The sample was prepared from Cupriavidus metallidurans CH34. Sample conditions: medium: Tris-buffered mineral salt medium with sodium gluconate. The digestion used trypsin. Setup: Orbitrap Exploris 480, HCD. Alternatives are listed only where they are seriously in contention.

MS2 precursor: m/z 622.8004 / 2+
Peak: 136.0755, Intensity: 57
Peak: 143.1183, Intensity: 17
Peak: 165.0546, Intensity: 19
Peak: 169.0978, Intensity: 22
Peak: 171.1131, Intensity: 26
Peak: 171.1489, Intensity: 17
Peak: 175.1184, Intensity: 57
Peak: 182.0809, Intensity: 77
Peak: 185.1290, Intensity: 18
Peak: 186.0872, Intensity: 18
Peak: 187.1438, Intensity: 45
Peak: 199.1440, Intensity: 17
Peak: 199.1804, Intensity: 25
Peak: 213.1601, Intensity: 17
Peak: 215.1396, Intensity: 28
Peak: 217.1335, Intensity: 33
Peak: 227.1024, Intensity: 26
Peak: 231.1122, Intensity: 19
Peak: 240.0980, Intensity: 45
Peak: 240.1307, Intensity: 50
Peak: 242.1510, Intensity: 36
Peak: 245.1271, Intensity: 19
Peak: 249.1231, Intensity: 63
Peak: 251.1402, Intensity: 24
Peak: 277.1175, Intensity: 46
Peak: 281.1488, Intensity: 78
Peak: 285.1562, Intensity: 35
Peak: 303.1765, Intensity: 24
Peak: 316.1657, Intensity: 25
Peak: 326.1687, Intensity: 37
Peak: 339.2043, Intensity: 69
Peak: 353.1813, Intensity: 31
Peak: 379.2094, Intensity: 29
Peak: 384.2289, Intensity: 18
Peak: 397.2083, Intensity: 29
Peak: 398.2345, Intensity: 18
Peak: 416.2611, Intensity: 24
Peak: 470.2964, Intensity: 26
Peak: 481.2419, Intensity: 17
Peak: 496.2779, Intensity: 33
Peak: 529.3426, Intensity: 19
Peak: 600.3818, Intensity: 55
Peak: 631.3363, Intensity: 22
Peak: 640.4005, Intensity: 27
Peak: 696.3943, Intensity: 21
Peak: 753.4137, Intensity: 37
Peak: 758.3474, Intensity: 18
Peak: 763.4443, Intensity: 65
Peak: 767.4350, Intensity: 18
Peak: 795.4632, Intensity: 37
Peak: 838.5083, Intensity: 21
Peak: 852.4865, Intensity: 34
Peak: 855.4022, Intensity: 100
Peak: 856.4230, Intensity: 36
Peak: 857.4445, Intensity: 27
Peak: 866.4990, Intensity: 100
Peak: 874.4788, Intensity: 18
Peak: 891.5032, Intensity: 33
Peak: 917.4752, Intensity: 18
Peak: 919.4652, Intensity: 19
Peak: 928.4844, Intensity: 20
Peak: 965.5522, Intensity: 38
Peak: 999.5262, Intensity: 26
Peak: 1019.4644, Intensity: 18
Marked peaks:
ion	m/z
y7+	855.4022
a2+	249.1231
imm. Y	136.0755
y1+	175.1184
b2+	277.1175
y3+	379.2094
y6+	758.3474
Proposed peptide: EFLPYTDFGR, confident, 98%
Formula: C59H81N13O17
Theoretical neutral mass: 1243.5873 Da
Matched intensity: 17%
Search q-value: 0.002
Organism: Cupriavidus metallidurans